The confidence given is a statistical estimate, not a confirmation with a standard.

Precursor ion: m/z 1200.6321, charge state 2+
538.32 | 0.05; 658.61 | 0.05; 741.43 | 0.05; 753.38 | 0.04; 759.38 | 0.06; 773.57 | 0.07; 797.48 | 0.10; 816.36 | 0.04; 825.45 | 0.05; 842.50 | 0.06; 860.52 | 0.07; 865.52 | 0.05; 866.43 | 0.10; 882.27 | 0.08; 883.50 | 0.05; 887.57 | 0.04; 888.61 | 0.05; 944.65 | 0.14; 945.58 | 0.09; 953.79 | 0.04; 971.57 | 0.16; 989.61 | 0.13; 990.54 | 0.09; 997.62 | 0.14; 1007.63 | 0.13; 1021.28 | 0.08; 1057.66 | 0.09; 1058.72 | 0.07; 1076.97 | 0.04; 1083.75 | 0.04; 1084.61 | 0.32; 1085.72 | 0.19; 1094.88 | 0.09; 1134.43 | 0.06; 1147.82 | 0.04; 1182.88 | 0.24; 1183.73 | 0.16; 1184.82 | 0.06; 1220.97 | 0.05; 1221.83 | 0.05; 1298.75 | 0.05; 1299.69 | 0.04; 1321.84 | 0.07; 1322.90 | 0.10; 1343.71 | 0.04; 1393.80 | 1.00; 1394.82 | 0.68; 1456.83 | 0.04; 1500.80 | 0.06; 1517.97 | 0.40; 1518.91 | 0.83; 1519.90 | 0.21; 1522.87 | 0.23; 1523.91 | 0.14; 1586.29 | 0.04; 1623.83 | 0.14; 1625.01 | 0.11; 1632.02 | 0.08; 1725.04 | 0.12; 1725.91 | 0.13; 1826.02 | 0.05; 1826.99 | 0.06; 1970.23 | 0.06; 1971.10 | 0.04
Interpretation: LVFAGSTTTEPIVSSLSTAYDIK (prob. 99%)
Mods: none
Mass error: +1.0 ppm
Cleavages seen: 12 of 22
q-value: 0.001
From protein: Methionine import ATP-binding protein MetN 2 (metN2, Q99VG8)
Position in protein: 268-290
Protein's organism: Staphylococcus aureus
Observed mass: 2399.250 Da
Fragment matches:
538.32 | 0.05 [y(4)]; 658.61 | 0.05 [unassigned]; 741.43 | 0.05 [unassigned]; 753.38 | 0.04 [unassigned]; 759.38 | 0.06 [b(8)-H2O]; 773.57 | 0.07 [unassigned]; 797.48 | 0.10 [y(7)]; 816.36 | 0.04 [unassigned]; 825.45 | 0.05 [unassigned]; 842.50 | 0.06 [unassigned]; 860.52 | 0.07 [b(9)-H2O]; 865.52 | 0.05 [unassigned]; 866.43 | 0.10 [unassigned]; 882.27 | 0.08 [unassigned]; 883.50 | 0.05 [unassigned]; 887.57 | 0.04 [unassigned]; 888.61 | 0.05 [unassigned]; 944.65 | 0.14 [unassigned]; 945.58 | 0.09 [unassigned]; 953.79 | 0.04 [unassigned]; 971.57 | 0.16 [unassigned]; 989.61 | 0.13 [b(10)-H2O]; 990.54 | 0.09 [b(10)-H2O 13C]; 997.62 | 0.14 [y(9)]; 1007.63 | 0.13 [b(10)]; 1021.28 | 0.08 [y(20) 2+]; 1057.66 | 0.09 [unassigned]; 1058.72 | 0.07 [unassigned]; 1076.97 | 0.04 [unassigned]; 1083.75 | 0.04 [unassigned]; 1084.61 | 0.32 [y(10)]; 1085.72 | 0.19 [y(10) 13C]; 1094.88 | 0.09 [y(21) 2+]; 1134.43 | 0.06 [unassigned]; 1147.82 | 0.04 [unassigned]; 1182.88 | 0.24 [unassigned]; 1183.73 | 0.16 [y(11)]; 1184.82 | 0.06 [y(11) 13C]; 1220.97 | 0.05 [unassigned]; 1221.83 | 0.05 [unassigned]; 1298.75 | 0.05 [b(13)-H2O]; 1299.69 | 0.04 [b(13)-H2O 13C]; 1321.84 | 0.07 [unassigned]; 1322.90 | 0.10 [unassigned]; 1343.71 | 0.04 [unassigned]; 1393.80 | 1.00 [y(13)]; 1394.82 | 0.68 [y(13) 13C]; 1456.83 | 0.04 [unassigned]; 1500.80 | 0.06 [unassigned]; 1517.97 | 0.40 [unassigned]; 1518.91 | 0.83 [unassigned]; 1519.90 | 0.21 [unassigned]; 1522.87 | 0.23 [y(14)]; 1523.91 | 0.14 [y(14) 13C]; 1586.29 | 0.04 [unassigned]; 1623.83 | 0.14 [y(15)]; 1625.01 | 0.11 [y(15) 13C]; 1632.02 | 0.08 [unassigned]; 1725.04 | 0.12 [y(16)]; 1725.91 | 0.13 [y(16) 13C]; 1826.02 | 0.05 [y(17)]; 1826.99 | 0.06 [y(17) 13C]; 1970.23 | 0.06 [unassigned]; 1971.10 | 0.04 [unassigned]

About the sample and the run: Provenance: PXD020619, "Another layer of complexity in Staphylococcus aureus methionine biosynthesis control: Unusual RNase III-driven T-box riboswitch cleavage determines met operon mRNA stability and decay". Biological source: Staphylococcus aureus subsp. aureus str. Newman. Enzyme used for proteolysis: trypsin. MS2 resolution: low (0.5 m/z tolerance).